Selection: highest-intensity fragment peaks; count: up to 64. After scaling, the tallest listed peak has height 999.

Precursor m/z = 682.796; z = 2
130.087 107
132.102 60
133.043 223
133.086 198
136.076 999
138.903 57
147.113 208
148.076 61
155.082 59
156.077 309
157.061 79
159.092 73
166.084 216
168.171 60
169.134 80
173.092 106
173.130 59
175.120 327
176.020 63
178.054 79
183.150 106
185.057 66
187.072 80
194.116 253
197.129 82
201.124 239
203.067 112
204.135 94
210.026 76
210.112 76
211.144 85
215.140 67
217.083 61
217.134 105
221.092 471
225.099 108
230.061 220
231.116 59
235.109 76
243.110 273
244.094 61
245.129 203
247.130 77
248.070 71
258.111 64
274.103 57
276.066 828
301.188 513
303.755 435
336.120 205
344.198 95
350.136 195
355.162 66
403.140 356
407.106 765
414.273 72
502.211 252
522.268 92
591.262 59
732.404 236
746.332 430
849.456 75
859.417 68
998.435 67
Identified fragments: a1 (133.043), y1 (156.077), y2-H2O (225.099), y2 (243.110), a2 (248.070), b2 (276.066), int PFV (344.198), y3 (403.140), b3 (407.106), y4 (502.211), int PFVC[Carbamidomethyl]S (591.262), y6 (746.332), y7 (859.417)
Peptide call: C[Carbamidomethyl]DMVLPFVC[Carbamidomethyl]SH (confidence 99%)
Theoretical neutral mass: 1363.5723 Da

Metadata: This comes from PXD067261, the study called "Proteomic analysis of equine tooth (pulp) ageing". The specimen is from Equus caballus. The protease used was trypsin. MS/MS acquired on Q Exactive HF.